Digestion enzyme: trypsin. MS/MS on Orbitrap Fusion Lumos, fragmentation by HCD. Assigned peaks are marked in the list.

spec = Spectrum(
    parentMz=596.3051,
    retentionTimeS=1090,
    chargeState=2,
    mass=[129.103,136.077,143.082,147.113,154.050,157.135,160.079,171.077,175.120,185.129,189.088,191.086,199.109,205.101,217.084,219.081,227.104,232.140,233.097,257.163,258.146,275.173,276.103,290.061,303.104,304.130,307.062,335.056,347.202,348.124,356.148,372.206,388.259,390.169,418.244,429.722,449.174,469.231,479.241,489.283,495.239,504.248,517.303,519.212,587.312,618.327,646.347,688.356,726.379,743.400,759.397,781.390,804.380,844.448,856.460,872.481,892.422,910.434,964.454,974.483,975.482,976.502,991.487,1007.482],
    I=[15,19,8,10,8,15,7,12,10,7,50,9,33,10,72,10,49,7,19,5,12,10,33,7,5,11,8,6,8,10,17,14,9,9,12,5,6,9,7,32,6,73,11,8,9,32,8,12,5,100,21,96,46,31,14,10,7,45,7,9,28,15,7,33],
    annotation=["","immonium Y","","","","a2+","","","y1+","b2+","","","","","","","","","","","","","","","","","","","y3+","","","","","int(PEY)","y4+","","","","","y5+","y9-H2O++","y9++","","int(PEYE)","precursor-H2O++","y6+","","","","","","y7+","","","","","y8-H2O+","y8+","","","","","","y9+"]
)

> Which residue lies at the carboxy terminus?
R = arginine.

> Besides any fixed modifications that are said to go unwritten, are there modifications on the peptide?
No modification to report.

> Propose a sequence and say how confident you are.
- LAPEYEAAATR: very strong, 99%
Likely co-fragmented peptide: SEMTPEELQK, charge 2, m/z 596.28; its peaks: y1+ 147.113, b2+ 217.084, y2+ 275.173, b3+ 348.124, y3+ 388.259, b4+ 449.174, y4+ 517.303, y5+ 646.347, y6+ 743.400, y7+ 844.448, y8+ 975.482